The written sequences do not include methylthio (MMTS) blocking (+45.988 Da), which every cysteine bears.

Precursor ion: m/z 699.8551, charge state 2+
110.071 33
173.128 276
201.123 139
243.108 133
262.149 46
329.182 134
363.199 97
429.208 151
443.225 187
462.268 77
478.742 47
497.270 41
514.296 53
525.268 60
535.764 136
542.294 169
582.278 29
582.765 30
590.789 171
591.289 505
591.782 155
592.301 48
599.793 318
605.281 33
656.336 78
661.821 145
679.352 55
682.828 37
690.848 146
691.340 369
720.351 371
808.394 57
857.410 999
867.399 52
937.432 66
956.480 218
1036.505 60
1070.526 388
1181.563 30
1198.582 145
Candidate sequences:
- SLQNVHEEVTSR | almost certain, 99%
Modifications: none; Calculated monoisotopic mass: 1397.6899 Da; Mass error: +4.1 ppm; Explained intensity: 83%; Cleavages seen: 10 of 11; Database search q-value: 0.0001; From protein: Arsenite methyltransferase (As3mt, A6JHN7); Location: 46-57; Species: Rattus norvegicus; Order not fixed by the main ion series: S11-R12
Explained peaks: y2 at 262.149 | y3 at 363.199 | y4 at 462.268 | y6 at 720.351 | y7 at 857.410 | y7++ at 429.208 | y8 at 956.480 | y8++ at 478.742 | y9 at 1070.526 | y9++ at 535.764 | y10 at 1198.582 | y10++ at 599.793 | y11++ at 656.336 | b2 at 201.123 | b3 at 329.182 | b4 at 443.225 | b5 at 542.294 | b6 at 679.352 | b7 at 808.394 | b8 at 937.432 | b9 at 1036.505 | y10-NH3 at 1181.563 | y10-H2O++ at 590.789 | b5-NH3 at 525.268 | a2 at 173.128 | a5 at 514.296 | precursor-H2O++ at 690.848 | precursor-NH3++ at 691.340 | internal-QN at 243.108 | immonium H at 110.071

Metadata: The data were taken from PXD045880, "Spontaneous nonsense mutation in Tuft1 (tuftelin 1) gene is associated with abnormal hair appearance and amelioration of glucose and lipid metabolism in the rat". The biological source of the sample is Rattus norvegicus. Sample details: strain: BXH6 recombinant inbred; material: liver; genotype: Tuft1 nonsense mutant. The digestion used trypsin. The instrument was Orbitrap Exploris 480, and the fragmentation method was HCD.